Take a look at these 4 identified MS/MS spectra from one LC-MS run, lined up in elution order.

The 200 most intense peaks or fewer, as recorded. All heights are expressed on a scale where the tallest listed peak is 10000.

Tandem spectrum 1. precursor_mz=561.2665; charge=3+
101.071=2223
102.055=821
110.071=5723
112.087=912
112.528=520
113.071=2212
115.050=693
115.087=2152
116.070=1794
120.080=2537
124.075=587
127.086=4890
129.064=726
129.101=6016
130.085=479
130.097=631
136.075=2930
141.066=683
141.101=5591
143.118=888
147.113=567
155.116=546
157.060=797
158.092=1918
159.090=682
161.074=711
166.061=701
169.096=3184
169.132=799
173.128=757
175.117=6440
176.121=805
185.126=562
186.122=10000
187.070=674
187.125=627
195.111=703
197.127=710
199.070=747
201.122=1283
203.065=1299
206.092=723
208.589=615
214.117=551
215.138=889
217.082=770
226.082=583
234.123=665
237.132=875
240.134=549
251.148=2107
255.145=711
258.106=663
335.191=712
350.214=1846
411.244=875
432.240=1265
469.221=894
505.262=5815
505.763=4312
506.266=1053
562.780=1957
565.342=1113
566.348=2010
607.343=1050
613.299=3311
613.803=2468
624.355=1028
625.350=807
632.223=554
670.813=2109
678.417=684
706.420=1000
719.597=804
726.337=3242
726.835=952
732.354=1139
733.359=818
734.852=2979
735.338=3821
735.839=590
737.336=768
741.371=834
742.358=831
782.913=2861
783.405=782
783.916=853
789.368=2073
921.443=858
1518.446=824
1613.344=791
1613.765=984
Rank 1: NVQDTDAALREMYR
Conf.: good, 90%
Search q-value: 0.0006
Source protein: Demethylmenaquinone methyltransferase (menG, Q9XAP8)
Location: 124-137
Protein's organism: Streptomyces coelicolor
Order not shown by the fragments: N1-V2, T5-D6, A7-E11, M12-Y13
Labelled peaks:
175.117,y1
469.221,y3
505.262,y8++
613.299,y10++
670.813,y11++
214.117,b2
158.092,y1-NH3
737.336,y5-NH3
726.337,y12-NH3++
186.122,a2
258.106,internal DAA
101.071,immonium Q
102.055,immonium E
112.087,immonium R-NH3
136.075,immonium Y
176.121,y1 13C
187.125,a2 13C
505.763,y8++ 13C
506.266,y8++ 13C2
613.803,y10++ 13C
726.835,y12-NH3++ 13C

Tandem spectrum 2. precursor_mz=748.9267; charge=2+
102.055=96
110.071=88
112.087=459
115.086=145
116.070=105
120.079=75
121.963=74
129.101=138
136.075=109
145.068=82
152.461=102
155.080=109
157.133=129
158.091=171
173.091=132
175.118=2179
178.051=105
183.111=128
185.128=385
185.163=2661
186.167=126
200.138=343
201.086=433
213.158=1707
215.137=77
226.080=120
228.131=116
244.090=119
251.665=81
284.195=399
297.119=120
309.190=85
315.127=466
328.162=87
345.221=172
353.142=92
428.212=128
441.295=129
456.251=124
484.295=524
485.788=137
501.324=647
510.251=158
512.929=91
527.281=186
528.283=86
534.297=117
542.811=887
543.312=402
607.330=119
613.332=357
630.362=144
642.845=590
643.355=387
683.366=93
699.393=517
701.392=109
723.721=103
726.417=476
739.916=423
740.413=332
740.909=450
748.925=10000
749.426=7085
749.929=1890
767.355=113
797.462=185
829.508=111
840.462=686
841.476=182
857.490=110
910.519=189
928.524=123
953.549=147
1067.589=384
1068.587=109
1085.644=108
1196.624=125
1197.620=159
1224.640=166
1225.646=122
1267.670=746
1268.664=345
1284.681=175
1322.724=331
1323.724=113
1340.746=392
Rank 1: VIAENLNIEGLRR
Conf.: firm, 99%
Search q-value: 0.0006
Source protein: Translation initiation factor IF-2 (infB, Q8CJQ8)
Location: 980-992
Protein's organism: Streptomyces coelicolor
Order not shown by the fragments: N7-I8, G10-R12
Labelled peaks:
175.118,y1
501.324,y4
630.362,y5
857.490,y7
485.788,y8++
542.811,y9++
607.330,y10++
1284.681,y11
642.845,y11++
699.393,y12++
213.158,b2
284.195,b3
527.281,b5
1322.724,b12
158.091,y1-NH3
484.295,y4-NH3
613.332,y5-NH3
726.417,y6-NH3
840.462,y7-NH3
953.549,y8-NH3
1067.589,y9-NH3
534.297,y9-NH3++
1196.624,y10-NH3
1267.670,y11-NH3
510.251,b5-NH3
185.163,a2
739.916,prec-H2O++
748.925,prec++
157.133,internal IA-CO
173.091,internal AE-CO
185.128,internal IA
200.138,internal NL-CO
201.086,internal AE
226.080,internal EN-H2O
228.131,internal NL
244.090,internal EN
297.119,internal AEN-H2O
315.127,internal AEN
428.212,internal IAEN
456.251,internal EGLR
102.055,immonium E
112.087,immonium R-NH3
186.167,a2 13C
528.283,b5 13C
543.312,y9++ 13C
740.413,prec-H2O++ 13C
740.909,prec-H2O++ 13C2
749.426,prec++ 13C
749.929,prec++ 13C2
1068.587,y9-NH3 13C
1197.620,y10-NH3 13C
1268.664,y11-NH3 13C
1323.724,b12 13C

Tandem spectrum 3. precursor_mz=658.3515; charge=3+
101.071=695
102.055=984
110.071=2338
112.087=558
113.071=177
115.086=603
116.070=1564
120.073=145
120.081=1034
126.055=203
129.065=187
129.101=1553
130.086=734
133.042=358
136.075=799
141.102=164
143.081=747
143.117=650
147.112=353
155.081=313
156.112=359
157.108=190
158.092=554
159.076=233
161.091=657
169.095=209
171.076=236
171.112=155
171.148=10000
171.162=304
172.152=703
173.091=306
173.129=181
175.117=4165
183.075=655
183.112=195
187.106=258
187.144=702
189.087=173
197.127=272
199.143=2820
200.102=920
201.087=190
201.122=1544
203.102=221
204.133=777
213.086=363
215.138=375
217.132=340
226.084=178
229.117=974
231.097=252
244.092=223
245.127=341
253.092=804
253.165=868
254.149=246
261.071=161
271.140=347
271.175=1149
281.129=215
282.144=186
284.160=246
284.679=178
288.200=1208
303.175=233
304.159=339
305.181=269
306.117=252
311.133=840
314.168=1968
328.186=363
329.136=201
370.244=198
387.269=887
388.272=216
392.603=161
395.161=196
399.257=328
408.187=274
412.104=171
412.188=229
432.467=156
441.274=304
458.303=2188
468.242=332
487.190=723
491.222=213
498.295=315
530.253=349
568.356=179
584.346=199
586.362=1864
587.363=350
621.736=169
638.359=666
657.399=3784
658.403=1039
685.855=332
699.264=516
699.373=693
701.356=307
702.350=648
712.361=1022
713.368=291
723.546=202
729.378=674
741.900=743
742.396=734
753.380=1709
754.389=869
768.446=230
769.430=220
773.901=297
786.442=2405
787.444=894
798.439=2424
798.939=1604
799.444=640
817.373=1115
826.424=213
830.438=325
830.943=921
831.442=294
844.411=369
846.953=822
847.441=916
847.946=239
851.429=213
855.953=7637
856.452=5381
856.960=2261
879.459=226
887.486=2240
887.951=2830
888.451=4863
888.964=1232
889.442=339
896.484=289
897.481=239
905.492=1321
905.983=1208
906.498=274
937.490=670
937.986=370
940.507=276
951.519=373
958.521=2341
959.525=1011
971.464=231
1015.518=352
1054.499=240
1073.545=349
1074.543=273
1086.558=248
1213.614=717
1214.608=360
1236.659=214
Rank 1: VVDLIRGM[Oxidation]DATEAQAVLR
Conf.: firm, 99%
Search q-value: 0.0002
Source protein: Large ribosomal subunit protein uL22 (rplV, Q9L0D5)
Location: 20-37
Protein's organism: Streptomyces coelicolor
Order not shown by the fragments: I5-M8, E12-A13
Labelled peaks:
175.117,y1
288.200,y2
387.269,y3
458.303,y4
586.362,y5
786.442,y7
887.486,y8
958.521,y9
1073.545,y10
773.901,y14++
830.438,y15++
887.951,y16++
937.490,y17++
199.143,b2
314.168,b3
1015.518,b9
1086.558,b10
157.108,y1-H2O
158.092,y1-NH3
271.175,y2-NH3
370.244,y3-NH3
441.274,y4-NH3
940.507,y9-H2O
1213.614,y12-CH4SO
741.900,y14-CH4SO++
798.439,y15-CH4SO++
855.953,y16-CH4SO++
905.492,y17-CH4SO++
951.519,b9-CH4SO
171.148,a2
328.186,internal VDL
101.071,immonium Q
102.055,immonium E
112.087,immonium R-NH3
172.152,a2 13C
388.272,y3 13C
587.363,y5 13C
742.396,y14-CH4SO++ 13C
787.444,y7 13C
798.939,y15-CH4SO++ 13C
799.444,y15-CH4SO++ 13C2
856.452,y16-CH4SO++ 13C
856.960,y16-CH4SO++ 13C2
888.451,y16++ 13C
937.986,y17++ 13C
959.525,y9 13C
1074.543,y10 13C
1214.608,y12-CH4SO 13C

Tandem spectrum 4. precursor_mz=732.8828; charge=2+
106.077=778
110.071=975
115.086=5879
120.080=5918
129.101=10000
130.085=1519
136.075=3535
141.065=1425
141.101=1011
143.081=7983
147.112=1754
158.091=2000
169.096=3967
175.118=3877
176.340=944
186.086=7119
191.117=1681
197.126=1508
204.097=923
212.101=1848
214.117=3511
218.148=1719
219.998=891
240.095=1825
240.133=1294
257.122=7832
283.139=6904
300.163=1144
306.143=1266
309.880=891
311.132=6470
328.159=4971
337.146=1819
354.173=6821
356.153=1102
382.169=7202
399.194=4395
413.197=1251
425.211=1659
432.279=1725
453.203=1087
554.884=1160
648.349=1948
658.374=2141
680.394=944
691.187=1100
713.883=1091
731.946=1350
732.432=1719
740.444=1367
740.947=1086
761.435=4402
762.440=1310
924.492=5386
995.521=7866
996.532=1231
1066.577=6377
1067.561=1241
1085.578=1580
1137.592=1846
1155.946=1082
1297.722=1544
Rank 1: AAANAAAYLTDTLAK
Conf.: firm, 99%
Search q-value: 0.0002
Source protein: Secreted protein (SCO2321, Q9KXJ9)
Location: 256-270
Protein's organism: Streptomyces coelicolor
Order not shown by the fragments: T10-D11, T12-L13
Labelled peaks:
147.112,y1
218.148,y2
432.279,y4
648.349,y6
761.435,y7
924.492,y8
1066.577,y10
143.081,b2
214.117,b3
328.159,b4
399.194,b5
129.101,y1-H2O
130.085,y1-NH3
311.132,b4-NH3
382.169,b5-NH3
453.203,b6-NH3
115.086,a2
300.163,a4
158.091,internal AN-CO
186.086,internal AN
257.122,internal AAN
306.143,internal AAY
136.075,immonium Y
762.440,y7 13C

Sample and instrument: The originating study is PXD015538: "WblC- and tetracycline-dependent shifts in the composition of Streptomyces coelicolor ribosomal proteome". This sample is of Streptomyces coelicolor A3(2) origin. Recorded for this sample: strain: A3(2); material: 70S ribosome fraction; genotype: wild type; treatment: untreated. Protease for the digest: trypsin. Instrument: Q Exactive; fragmentation: HCD.